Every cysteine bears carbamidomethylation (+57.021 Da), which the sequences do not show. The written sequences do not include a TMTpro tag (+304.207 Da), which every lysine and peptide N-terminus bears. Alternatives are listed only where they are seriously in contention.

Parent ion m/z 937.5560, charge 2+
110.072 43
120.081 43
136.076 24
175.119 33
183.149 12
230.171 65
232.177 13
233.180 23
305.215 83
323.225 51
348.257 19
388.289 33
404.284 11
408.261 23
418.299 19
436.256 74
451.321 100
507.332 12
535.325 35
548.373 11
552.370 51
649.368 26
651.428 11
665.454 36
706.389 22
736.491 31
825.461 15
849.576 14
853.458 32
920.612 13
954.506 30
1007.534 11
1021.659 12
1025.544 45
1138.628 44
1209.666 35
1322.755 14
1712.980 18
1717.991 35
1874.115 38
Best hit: MVNGFTALALTK, confident, 99%
Molecular formula: C73[13C]14H146N16[15N]4O22S
Calculated mass: 1873.0992 Da
Backbone bonds with an ion: 11 of 11
Source protein: Adenylosuccinate synthetase isozyme 1 (ADSS1, Q8N142)
Residues: 352-363
Species: Homo sapiens
Measured neutral mass: 1873.097 Da
Order taken from the database: none
Fragment ions:
- 120.081: Imm-F
- 305.215: intact tag
- 408.261: a(1)
- 436.256: b(1)
- 451.321: y(1)
- 507.332: a(2)
- 535.325: b(2)
- 552.370: y(2)
- 649.368: b(3)
- 665.454: y(3)
- 706.389: b(4)
- 736.491: y(4)
- 825.461: a(5)
- 849.576: y(5)
- 853.458: b(5)
- 920.612: y(6)
- 954.506: b(6)
- 1007.534: b(7)-H2O
- 1021.659: y(7)
- 1025.544: b(7)
- 1138.628: b(8)
- 1209.666: b(9)
- 1322.755: b(10)
- 1874.115: precursor

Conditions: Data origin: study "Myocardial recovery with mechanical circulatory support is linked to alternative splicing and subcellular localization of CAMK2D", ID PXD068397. Material from Homo sapiens was analysed. Heart tissue reduced/alkylated (TCEP, chloroacetamide), SP3 Lys-C/trypsin digestion, TiO2 then Fe-NTA phosphopeptide enrichment, TMTpro labelling, high-pH reversed-phase fractionation into 12 fractions, nanoLC C18 on Q Exactive HF-X, DDA top15 HCD. Cleaved with trypsin. The instrument used was Q Exactive HF-X. Fragments with a clear isotope pattern were recalculated as singly charged ions.